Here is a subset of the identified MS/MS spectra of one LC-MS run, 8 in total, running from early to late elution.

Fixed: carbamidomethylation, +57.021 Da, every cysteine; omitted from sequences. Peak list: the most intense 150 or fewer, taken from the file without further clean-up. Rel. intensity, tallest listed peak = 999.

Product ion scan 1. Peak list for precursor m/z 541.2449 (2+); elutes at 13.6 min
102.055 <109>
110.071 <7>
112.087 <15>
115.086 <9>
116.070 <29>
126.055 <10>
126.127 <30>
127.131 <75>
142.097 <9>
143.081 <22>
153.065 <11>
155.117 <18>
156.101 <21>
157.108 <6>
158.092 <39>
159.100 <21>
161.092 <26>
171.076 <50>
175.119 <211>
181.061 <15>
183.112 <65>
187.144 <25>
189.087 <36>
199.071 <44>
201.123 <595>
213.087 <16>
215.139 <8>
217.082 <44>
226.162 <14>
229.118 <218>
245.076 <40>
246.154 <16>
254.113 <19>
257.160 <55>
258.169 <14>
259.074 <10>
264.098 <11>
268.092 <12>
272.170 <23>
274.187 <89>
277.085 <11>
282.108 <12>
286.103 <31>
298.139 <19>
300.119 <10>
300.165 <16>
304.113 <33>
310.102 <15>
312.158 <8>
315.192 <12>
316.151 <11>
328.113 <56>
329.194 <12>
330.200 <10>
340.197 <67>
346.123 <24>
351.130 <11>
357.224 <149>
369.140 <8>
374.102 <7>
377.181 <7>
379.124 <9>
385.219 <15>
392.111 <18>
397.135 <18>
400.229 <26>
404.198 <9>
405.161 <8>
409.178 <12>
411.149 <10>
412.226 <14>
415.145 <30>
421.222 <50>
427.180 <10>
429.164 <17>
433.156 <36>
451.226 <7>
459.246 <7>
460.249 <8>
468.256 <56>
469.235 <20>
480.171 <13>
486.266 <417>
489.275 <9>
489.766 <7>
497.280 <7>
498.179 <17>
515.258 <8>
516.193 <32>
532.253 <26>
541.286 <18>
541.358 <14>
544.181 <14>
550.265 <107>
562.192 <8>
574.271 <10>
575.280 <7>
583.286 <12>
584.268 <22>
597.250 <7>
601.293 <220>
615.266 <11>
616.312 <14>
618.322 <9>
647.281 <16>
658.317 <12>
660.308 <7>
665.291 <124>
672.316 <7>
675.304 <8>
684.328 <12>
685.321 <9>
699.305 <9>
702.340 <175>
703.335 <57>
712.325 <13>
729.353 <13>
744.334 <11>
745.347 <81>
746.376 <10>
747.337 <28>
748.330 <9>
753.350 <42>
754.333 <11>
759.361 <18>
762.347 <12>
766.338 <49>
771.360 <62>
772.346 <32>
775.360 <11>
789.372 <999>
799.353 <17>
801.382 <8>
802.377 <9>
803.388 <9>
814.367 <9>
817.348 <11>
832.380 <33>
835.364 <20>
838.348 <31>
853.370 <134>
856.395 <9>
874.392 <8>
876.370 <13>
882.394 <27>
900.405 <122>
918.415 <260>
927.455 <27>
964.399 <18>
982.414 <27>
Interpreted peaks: 175.119: y1, 274.187: y2, 421.222: y3, 550.265: y4, 665.291: y5, 766.338: y6, 853.370: y7, 982.414: y8, 229.118: b2, 316.151: b3, 157.108: y1-18, 158.092: y1-17, 257.160: y2-17, 357.224: y3-64, 404.198: y3-17, 486.266: y4-64, 532.253: y4-18, 601.293: y5-64, 647.281: y5-18, 702.340: y6-64, 748.330: y6-18, 789.372: y7-64, 835.364: y7-18, 918.415: y8-64, 964.399: y8-18, 298.139: b3-18, 201.123: a2, 286.103: int STD-18, 304.113: int STD, 328.113: int TDE-18, 346.123: int TDE, 374.102: int DEM(ox)-18, 392.111: int DEM(ox), 433.156: int ESTD, 102.055: imm(E), 112.087: imm(R-17)
Candidates, best first:
1. VESTDEM(ox)VR (firm)
Mods: oxidation on M7
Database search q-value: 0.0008
Species: Actinosynnema pretiosum
Observed mass: 1080.475 Da

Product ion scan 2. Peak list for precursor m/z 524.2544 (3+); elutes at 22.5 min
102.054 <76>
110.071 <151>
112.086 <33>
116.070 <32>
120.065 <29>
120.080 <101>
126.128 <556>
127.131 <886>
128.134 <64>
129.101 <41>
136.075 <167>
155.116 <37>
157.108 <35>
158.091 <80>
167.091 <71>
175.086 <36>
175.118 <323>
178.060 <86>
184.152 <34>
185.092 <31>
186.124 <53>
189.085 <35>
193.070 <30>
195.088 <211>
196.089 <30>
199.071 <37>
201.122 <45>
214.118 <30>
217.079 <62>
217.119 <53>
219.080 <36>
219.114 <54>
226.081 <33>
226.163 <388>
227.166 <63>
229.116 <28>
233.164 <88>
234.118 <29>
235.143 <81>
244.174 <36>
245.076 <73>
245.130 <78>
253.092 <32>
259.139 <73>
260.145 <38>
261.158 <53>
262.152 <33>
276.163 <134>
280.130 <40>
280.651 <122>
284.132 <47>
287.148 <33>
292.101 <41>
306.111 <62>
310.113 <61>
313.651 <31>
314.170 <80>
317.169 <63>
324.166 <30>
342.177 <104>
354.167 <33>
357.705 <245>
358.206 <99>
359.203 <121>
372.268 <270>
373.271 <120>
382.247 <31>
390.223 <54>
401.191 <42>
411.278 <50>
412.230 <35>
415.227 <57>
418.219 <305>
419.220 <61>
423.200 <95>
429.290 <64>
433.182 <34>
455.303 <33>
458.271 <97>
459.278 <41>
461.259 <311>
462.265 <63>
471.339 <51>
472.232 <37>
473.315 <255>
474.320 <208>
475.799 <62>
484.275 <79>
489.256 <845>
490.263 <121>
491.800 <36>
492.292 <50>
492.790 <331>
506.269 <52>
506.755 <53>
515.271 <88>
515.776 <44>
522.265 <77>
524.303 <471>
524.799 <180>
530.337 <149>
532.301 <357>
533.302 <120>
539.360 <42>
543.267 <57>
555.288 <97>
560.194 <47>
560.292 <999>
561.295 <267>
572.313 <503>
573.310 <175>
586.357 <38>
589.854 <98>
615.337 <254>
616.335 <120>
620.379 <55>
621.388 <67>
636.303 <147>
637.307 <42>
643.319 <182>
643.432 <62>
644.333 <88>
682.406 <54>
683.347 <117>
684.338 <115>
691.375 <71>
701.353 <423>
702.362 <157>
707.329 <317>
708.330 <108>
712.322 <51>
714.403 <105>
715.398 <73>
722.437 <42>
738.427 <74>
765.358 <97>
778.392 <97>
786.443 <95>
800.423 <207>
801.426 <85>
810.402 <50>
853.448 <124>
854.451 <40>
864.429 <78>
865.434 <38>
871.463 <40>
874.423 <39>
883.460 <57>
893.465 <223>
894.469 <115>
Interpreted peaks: 175.118: y1, 276.163: y2, 423.200: y3, 522.265: y4, 636.303: y5, 765.358: y6, 864.429: y7, 418.219: b3, 489.256: b4, 245.130: b4^2, 560.292: b5, 280.651: b5^2, 707.329: b6, 354.167: b6^2, 157.108: y1-18, 158.091: y1-17, 259.139: y2-17, 359.203: y3-64, 458.271: y4-64, 572.313: y5-64, 701.353: y6-64, 800.423: y7-64, 287.148: b2-17, 401.191: b3-17, 472.232: b4-17, 543.267: b5-17, 390.223: a3, 461.259: a4, 532.301: a5, 102.054: imm(E), 112.086: imm(R-17), 120.080: imm(F), 419.220: b3 isotope, 459.278: y4-64 isotope, 462.265: a4 isotope, 490.263: b4 isotope, 533.302: a5 isotope, 561.295: b5 isotope, 637.307: y5 isotope, 702.362: y6-64 isotope, 708.330: b6 isotope, 801.426: y7-64 isotope, 865.434: y7 isotope
Candidates, best first:
1. RFNAAM(ox)VENVM(ox)TR (firm)
Mods: oxidation on M6 and oxidation on M11
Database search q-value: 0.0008
Species: Actinosynnema pretiosum
Observed mass: 1569.741 Da

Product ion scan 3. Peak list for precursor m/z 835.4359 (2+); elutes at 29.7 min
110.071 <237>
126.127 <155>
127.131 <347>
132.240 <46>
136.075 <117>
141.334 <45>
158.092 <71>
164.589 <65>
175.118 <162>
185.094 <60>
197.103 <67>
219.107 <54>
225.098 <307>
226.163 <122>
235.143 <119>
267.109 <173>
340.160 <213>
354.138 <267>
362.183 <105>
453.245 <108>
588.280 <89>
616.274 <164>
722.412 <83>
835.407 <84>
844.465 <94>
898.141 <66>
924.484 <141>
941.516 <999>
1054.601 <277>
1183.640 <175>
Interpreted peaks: 175.118: y1, 844.465: y8, 941.516: y9, 1054.601: y10, 1183.640: y11, 616.274: b5, 158.092: y1-17, 924.484: y9-17, 235.143: a2, 588.280: a5, 197.103: int SH-28, 225.098: int SH, 267.109: int HE, 340.160: int PGGQ, 453.245: int PGGQL, 110.071: imm(H), 136.075: imm(Y)
Candidates, best first:
1. VYSHEIPGGQLSNLR (good)
Mods: none
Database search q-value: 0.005
Species: Actinosynnema pretiosum
Observed mass: 1668.857 Da

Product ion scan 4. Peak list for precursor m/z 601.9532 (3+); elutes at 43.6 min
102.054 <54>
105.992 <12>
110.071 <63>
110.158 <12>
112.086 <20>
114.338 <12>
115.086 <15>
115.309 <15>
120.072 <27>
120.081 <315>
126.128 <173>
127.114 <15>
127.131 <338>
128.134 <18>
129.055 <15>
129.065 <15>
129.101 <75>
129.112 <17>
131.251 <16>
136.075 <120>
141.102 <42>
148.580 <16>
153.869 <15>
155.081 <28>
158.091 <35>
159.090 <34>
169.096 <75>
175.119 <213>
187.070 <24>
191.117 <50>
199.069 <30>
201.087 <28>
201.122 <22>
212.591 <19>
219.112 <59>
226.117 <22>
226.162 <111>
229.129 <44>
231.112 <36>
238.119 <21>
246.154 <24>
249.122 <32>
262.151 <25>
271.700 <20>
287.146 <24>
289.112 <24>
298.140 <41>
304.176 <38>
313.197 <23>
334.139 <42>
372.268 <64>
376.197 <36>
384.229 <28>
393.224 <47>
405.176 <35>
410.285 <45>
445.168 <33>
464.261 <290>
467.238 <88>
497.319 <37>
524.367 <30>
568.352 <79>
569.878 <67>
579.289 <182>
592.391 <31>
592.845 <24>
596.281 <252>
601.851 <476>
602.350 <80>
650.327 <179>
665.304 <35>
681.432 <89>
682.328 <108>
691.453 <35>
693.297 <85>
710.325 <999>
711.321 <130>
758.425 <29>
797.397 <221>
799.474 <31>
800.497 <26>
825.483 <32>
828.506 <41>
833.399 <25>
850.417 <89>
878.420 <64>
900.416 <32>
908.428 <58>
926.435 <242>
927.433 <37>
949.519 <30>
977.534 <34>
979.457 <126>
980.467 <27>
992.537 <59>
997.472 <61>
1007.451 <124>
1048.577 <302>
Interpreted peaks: 175.119: y1, 246.154: y2, 393.224: y3, 464.261: y4, 579.289: y5, 650.327: y6, 797.397: y7, 926.435: y8, 997.472: y9, 304.176: b2, 467.238: b3, 596.281: b4, 710.325: b5, 878.420: b7, 1007.451: b8, 158.091: y1-17, 229.129: y2-17, 376.197: y3-17, 908.428: y8-18, 979.457: y9-18, 287.146: b2-17, 693.297: b5-17, 129.112: a1, 682.328: a5, 850.417: a7, 141.102: int PA-28, 169.096: int PA, 187.070: int AD, 191.117: int FA-28, 201.087: int AE, 219.112: int FA, 298.140: int PAE, 334.139: int FAD, 405.176: int FADA, 102.054: imm(E), 112.086: imm(R-17), 120.081: imm(F), 136.075: imm(Y), 927.433: y8 isotope, 980.467: y9-18 isotope
Candidates, best first:
1. RFYENPAEFADAFAR (firm)
Mods: none
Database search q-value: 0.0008
Species: Actinosynnema pretiosum
Observed mass: 1802.838 Da

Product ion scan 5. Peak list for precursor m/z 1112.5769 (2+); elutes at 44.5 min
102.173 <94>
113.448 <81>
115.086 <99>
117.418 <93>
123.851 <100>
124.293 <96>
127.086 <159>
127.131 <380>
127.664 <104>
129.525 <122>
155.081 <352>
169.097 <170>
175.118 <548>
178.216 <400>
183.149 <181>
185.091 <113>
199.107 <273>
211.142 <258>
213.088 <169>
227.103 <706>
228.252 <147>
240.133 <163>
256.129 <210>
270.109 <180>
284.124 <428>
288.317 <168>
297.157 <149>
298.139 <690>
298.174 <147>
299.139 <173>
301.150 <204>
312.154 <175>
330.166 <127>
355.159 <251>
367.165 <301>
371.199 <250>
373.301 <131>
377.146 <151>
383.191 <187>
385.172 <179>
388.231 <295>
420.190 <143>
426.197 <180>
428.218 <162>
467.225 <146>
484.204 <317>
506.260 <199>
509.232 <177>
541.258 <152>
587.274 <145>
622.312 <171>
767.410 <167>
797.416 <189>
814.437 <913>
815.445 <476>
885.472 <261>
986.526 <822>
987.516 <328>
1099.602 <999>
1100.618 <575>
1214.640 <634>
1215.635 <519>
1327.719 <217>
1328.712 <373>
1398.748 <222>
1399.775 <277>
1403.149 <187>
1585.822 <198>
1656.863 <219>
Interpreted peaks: 175.118: y1, 388.231: y3, 814.437: y7, 885.472: y8, 986.526: y9, 1099.602: y10, 1214.640: y11, 1327.719: y12, 1398.748: y13, 371.199: y3-17, 587.274: y5-17, 797.416: y7-17, 622.312: b7-18, 256.129: int TGP, 284.124: int GPE, 298.139: int PEA, 298.174: int PIS, 312.154: int DIT-18, 330.166: int DIT, 355.159: int GPEA, 385.172: int TGPE, 484.204: int PEAAD, 541.258: int PISEN, 299.139: int PEA isotope, 815.445: y7 isotope, 1215.635: y11 isotope
Candidates, best first:
1. LATGPEAADAIDITAPISENVR (good)
Mods: none
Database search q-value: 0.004
Species: Actinosynnema pretiosum
Observed mass: 2223.139 Da

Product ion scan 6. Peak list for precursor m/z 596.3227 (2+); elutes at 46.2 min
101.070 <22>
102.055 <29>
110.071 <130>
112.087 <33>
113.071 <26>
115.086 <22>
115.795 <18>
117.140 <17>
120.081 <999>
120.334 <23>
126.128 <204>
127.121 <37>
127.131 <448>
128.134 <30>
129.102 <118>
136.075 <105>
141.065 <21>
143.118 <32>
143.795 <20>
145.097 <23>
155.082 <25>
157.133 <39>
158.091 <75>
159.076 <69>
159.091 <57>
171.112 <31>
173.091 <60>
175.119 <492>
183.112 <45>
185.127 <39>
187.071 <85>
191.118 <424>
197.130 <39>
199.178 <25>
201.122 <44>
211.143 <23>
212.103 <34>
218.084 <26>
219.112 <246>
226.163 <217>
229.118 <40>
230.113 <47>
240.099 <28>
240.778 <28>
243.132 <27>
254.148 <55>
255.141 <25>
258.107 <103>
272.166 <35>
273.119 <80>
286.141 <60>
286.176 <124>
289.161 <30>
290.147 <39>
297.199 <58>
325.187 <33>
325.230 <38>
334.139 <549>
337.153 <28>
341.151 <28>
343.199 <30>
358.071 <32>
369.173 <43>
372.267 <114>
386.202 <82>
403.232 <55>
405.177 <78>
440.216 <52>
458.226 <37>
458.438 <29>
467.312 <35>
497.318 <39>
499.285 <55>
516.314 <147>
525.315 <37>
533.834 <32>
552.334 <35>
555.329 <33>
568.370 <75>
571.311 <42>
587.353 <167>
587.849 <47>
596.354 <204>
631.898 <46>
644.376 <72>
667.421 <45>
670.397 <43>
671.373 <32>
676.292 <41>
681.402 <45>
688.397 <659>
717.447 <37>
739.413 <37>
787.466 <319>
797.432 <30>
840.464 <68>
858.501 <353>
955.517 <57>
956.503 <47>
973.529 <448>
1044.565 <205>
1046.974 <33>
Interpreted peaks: 175.119: y1, 290.147: y2, 403.232: y3, 516.314: y4, 587.353: y5, 688.397: y6, 787.466: y7, 858.501: y8, 973.529: y9, 1044.565: y10, 219.112: b2, 334.139: b3, 405.177: b4, 158.091: y1-17, 273.119: y2-17, 386.202: y3-17, 499.285: y4-17, 671.373: y6-17, 955.517: y9-18, 956.503: y9-17, 191.118: a2, 143.118: int AV-28, 145.097: int TA-28, 155.082: int TA-18, 157.133: int AL-28, 159.076: int AD-28, 171.112: int AV, 173.091: int TA, 183.112: int VT-18, 185.127: int AL, 187.071: int AD, 201.122: int VT, 229.118: int LD, 258.107: int ADA, 286.141: int DAV, 286.176: int TAL, 343.199: int AVTA, 112.087: imm(R-17), 120.081: imm(F)
Candidates, best first:
1. FADAVTALLDR (firm)
Mods: none
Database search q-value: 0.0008
Species: Actinosynnema pretiosum
Observed mass: 1190.631 Da

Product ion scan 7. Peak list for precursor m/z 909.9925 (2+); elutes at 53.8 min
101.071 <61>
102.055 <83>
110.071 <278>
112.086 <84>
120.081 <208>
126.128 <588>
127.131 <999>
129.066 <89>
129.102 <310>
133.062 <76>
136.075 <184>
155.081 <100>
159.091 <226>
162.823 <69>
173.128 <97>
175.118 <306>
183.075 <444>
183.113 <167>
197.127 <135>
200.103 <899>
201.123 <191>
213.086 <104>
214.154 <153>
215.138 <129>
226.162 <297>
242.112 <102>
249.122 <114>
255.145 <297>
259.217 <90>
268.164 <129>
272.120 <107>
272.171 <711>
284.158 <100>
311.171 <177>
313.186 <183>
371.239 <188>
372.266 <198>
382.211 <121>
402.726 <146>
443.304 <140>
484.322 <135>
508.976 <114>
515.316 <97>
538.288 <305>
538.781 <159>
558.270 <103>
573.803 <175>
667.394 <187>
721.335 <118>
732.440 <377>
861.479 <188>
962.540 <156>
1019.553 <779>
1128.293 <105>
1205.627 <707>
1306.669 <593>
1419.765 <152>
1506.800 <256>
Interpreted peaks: 175.118: y1, 272.171: y2, 371.239: y3, 484.322: y4, 732.440: y6, 861.479: y7, 962.540: y8, 1019.553: y9, 1205.627: y10, 1306.669: y11, 1419.765: y12, 1506.800: y13, 200.103: b2, 313.186: b3, 255.145: y2-17, 183.075: b2-17, 382.211: b4-18, 173.128: int LS-28, 183.113: int LS-18, 197.127: int VP, 201.123: int LS, 215.138: int LT, 249.122: int TF, 101.071: imm(Q), 102.055: imm(E), 112.086: imm(R-17), 120.081: imm(F), 159.091: imm(W)
Candidates, best first:
1. AQLSLTWGTETFLVPR (firm)
Mods: none
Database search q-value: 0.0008
Species: Actinosynnema pretiosum
Observed mass: 1817.970 Da

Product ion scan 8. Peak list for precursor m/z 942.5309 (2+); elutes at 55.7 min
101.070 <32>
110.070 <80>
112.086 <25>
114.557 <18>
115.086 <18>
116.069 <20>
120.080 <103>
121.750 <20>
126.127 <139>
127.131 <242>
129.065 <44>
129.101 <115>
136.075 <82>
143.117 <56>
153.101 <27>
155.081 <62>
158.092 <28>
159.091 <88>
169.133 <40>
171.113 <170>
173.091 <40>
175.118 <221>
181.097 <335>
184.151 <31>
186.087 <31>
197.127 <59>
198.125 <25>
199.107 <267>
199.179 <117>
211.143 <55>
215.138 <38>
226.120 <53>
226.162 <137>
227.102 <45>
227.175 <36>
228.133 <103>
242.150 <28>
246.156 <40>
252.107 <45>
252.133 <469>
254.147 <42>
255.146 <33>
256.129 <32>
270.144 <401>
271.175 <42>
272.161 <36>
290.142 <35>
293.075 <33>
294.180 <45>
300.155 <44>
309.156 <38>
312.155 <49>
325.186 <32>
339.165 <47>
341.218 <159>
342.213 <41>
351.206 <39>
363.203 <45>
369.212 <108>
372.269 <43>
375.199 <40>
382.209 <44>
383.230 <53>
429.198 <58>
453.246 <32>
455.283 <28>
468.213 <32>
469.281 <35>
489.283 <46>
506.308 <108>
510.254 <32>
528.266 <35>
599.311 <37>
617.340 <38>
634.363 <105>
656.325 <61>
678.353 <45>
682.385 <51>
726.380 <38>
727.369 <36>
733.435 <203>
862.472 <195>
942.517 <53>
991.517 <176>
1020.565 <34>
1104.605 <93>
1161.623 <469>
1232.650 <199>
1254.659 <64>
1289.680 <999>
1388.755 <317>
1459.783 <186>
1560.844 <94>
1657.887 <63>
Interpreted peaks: 175.118: y1, 246.156: y2, 506.308: y4, 634.363: y5, 733.435: y6, 862.472: y7, 991.517: y8, 1104.605: y9, 1161.623: y10, 1232.650: y11, 1289.680: y12, 1388.755: y13, 1459.783: y14, 1560.844: y15, 1657.887: y16, 227.175: b2, 158.092: y1-17, 342.213: y3-17, 489.283: y4-17, 617.340: y5-17, 199.179: a2, 129.065: int GA, 143.117: int AV-28, 155.081: int TA-18, 171.113: int AV, 173.091: int TA, 181.097: int PT-18, 186.087: int GAG, 199.107: int PT, 211.143: int LP, 228.133: int VQ, 242.150: int AGL, 252.133: int PTA-18, 254.147: int TAV-18, 270.144: int PTA, 272.161: int TAV, 300.155: int GLE, 369.212: int PTAV, 375.199: int VQF, 383.230: int LPTA, 429.198: int GLEE, 101.070: imm(Q), 112.086: imm(R-17), 120.080: imm(F)
Candidates, best first:
1. ILPTAVGAGLEEVQFLAR (firm)
Mods: none
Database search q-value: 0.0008
Species: Actinosynnema pretiosum
Observed mass: 1883.047 Da

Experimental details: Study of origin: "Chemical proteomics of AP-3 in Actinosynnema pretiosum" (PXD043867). Organism: Actinosynnema pretiosum. Conditions of this sample: strain: ATCC 31280; material: mycelium cell lysate; genotype: wild type; extract: photoaffinity probe pull-down, streptavidin enrichment; tmt mix: dead-YNE control probe (126) and QG-YNE AP-3 probe (127). Digested with trypsin. Instrument used: Orbitrap Fusion Lumos. Fragmentation used: HCD.